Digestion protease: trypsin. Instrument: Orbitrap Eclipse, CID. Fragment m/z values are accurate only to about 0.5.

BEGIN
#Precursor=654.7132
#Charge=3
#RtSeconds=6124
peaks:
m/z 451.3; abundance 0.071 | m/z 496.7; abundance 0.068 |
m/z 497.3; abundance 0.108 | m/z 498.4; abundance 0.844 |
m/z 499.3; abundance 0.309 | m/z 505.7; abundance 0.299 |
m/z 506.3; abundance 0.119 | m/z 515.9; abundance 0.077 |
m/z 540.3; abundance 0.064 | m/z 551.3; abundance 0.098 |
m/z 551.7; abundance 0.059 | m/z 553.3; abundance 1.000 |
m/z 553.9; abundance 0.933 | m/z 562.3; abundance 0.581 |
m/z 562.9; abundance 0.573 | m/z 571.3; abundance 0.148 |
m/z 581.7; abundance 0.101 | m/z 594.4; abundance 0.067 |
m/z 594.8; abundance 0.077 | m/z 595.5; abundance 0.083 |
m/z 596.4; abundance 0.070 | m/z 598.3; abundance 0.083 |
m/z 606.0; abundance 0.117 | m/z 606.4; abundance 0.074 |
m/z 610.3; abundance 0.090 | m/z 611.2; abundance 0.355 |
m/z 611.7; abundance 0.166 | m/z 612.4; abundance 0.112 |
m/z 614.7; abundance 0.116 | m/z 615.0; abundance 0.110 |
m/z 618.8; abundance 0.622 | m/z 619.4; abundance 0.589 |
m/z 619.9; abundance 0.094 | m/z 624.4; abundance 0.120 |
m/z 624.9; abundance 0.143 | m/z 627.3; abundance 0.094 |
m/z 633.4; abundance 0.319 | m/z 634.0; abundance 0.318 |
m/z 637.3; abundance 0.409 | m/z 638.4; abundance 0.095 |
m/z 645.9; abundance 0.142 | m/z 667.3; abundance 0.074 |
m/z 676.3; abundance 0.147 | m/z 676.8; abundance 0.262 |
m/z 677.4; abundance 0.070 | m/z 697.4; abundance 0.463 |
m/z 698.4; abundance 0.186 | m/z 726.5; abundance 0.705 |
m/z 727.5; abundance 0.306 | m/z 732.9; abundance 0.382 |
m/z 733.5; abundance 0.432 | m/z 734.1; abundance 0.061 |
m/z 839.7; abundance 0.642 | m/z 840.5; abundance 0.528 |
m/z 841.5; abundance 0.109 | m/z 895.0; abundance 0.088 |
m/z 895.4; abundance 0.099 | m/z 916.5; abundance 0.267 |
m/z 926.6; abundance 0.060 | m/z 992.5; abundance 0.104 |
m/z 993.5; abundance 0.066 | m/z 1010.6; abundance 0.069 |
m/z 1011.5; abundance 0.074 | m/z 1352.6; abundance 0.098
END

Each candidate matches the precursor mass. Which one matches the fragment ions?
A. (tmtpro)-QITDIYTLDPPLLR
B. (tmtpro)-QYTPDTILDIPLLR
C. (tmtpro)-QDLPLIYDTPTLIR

B fits best.

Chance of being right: 99%
Peak labels:
m/z 498.4: y4
m/z 499.3: y4 13C
m/z 553.3: b7-H2O++
m/z 562.3: b7++
m/z 594.4: y5-NH3
m/z 618.8: b8++
m/z 624.4: y11-H2O++
m/z 633.4: y11++
m/z 676.8: b9++
m/z 697.4: b3
m/z 698.4: b3 13C
m/z 726.5: y6
m/z 727.5: y6 13C
m/z 732.9: b10++
m/z 839.7: y7
m/z 895.0: b13++
m/z 992.5: b6-H2O
m/z 1010.6: b6